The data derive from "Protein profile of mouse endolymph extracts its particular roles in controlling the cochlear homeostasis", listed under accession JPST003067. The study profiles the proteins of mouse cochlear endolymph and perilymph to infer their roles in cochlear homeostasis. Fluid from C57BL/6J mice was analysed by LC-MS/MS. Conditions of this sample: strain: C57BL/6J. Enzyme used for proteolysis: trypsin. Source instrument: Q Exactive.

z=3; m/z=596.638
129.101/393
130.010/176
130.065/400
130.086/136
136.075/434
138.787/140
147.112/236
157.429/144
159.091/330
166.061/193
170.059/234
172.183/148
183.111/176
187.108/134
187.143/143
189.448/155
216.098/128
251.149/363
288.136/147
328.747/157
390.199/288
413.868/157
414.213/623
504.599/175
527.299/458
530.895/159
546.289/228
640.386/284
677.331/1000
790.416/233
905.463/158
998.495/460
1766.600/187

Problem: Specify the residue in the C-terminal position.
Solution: K, lysine.

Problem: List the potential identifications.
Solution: IHYLLNEDIMK[Formyl]NEK [90%]

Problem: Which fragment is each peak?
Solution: 147.112 (y1), 390.199 (y3), 546.289 (y4), 677.331 (y5), 790.416 (y6), 251.149 (b2), 414.213 (b3), 527.299 (b4), 640.386 (b5), 998.495 (b8), 129.101 (y1-H2O), 130.086 (y1-NH3), 288.136 (int MK[Formyl]), 136.075 (imm Y)

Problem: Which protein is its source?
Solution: Pregnancy zone protein (Pzp, Q61838), residues 477 to 490.

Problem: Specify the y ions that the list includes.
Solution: y1, y3, y4, y5 and y6.